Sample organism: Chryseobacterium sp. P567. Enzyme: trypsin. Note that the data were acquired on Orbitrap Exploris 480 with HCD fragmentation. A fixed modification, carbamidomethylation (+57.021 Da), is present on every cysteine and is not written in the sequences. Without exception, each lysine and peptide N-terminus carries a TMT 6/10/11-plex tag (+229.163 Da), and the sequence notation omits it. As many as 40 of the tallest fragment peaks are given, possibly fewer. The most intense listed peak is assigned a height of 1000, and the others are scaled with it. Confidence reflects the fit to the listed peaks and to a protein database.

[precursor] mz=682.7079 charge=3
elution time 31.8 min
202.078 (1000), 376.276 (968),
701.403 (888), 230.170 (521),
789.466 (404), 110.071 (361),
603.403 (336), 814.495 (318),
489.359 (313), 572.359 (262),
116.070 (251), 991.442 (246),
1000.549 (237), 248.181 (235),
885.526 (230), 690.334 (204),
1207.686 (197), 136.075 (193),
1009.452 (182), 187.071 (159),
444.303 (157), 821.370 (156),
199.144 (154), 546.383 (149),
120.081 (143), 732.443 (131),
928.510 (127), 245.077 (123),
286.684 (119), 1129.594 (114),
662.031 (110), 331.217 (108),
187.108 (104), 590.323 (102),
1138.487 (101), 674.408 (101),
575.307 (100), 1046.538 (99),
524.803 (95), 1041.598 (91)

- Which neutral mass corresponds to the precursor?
  The expression (m/z − 1.00728) × 3 evaluates to 2045.102 Da.

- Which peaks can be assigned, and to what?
  y1 at 376.276, y2 at 489.359, y3 at 603.403, y4 at 732.443, y5 at 789.466, b1 at 331.217, b2 at 444.303, b3 at 572.359, b4 at 701.403, b6 at 885.526, b7 at 1000.549, b8 at 1129.594, internal AD at 187.071, internal DE at 245.077, intact tag at 230.170

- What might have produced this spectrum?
  TLQEIADEQGENIK
P(correct): 99%
Next best: none found